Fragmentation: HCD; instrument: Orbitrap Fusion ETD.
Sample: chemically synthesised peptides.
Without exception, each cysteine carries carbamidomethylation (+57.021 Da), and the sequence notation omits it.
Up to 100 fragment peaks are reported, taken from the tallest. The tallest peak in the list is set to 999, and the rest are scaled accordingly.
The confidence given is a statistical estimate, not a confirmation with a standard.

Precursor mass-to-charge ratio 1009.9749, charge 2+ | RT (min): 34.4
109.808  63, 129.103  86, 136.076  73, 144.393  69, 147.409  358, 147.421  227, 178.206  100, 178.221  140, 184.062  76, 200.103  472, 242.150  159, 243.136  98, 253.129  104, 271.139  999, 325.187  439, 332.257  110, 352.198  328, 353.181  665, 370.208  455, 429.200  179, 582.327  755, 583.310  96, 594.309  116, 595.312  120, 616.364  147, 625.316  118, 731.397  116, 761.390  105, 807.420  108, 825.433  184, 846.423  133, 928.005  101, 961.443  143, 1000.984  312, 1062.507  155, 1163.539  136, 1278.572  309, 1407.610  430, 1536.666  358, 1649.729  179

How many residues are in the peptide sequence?
18 residues in total.

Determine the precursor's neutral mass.
By the relation M = (m/z − 1.00728) × 2, M is 2017.935 Da.

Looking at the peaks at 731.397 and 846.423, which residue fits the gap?
They sit 115.026 apart, and that matches aspartate (D) (residue mass 115.027).

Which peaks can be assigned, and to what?
616.364 [y5]; 731.397 [y6]; 846.423 [y7]; 961.443 [y8]; 1062.507 [y9]; 1163.539 [y10]; 1278.572 [y11]; 1407.610 [y12]; 1536.666 [y13]; 1649.729 [y14]; 200.103 [b2]; 271.139 [b3]; 370.208 [b4]; 129.103 [y1-H2O]; 253.129 [b3-H2O]; 352.198 [b4-H2O]; 353.181 [b4-NH3]; 595.312 [b6-NH3]; 242.150 [internal AAV]; 243.136 [internal LE]

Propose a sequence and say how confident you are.
QAAVLEEDTTDDDNLELK, high, 99%

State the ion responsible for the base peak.
Peak at m/z 271.139, assigned b3: the first 3 residues (QAA), charge 1+.

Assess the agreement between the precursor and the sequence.
The mass error is +1.2 ppm, as the calculated m/z is 1009.9737.

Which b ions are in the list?
b2, b3 and b4.

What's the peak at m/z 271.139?
Peak at m/z 271.139, assigned b3: the first 3 residues (QAA), charge 1+.